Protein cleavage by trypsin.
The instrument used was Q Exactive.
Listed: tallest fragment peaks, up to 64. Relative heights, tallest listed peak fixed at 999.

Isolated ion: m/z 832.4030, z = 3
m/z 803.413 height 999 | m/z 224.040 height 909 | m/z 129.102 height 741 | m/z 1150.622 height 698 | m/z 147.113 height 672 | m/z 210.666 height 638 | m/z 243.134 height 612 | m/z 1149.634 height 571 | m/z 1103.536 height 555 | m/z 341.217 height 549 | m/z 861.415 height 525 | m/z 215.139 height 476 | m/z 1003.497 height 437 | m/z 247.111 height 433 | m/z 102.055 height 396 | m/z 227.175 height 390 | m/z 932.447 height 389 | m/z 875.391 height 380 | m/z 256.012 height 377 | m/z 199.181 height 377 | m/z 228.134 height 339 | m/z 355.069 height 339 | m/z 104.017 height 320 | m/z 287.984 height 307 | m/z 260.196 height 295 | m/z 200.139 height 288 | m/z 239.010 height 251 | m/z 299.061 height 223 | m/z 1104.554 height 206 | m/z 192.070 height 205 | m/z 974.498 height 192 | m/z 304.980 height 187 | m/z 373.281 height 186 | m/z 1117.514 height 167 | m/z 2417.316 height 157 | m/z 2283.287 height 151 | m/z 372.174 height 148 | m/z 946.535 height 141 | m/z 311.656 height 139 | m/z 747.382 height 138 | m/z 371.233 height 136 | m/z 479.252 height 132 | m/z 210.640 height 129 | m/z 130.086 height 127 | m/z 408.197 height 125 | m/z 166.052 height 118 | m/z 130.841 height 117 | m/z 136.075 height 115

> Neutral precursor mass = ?
Result 2494.187 Da; calc: (m/z − 1.00728) × 3.

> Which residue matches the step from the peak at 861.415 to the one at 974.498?
Difference 113.083, in line with leucine or isoleucine (L/I) (residue mass 113.084).

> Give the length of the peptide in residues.
Residue count: 21.

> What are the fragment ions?
  147.113 y1
  260.196 y2
  373.281 y3
  803.413 y7
  932.447 y8
  1003.497 y9
  747.382 b6
  861.415 b7
  974.498 b8
  1103.536 b9
  129.102 y1-H2O
  130.086 y1-NH3
  479.252 b8-NH3(2+)
  372.174 internal-EIE
  102.055 imm. E
  136.075 imm. Y

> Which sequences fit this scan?
RYLAENNIEIEM(ox)AEGDEELLK
ID confidence: 99%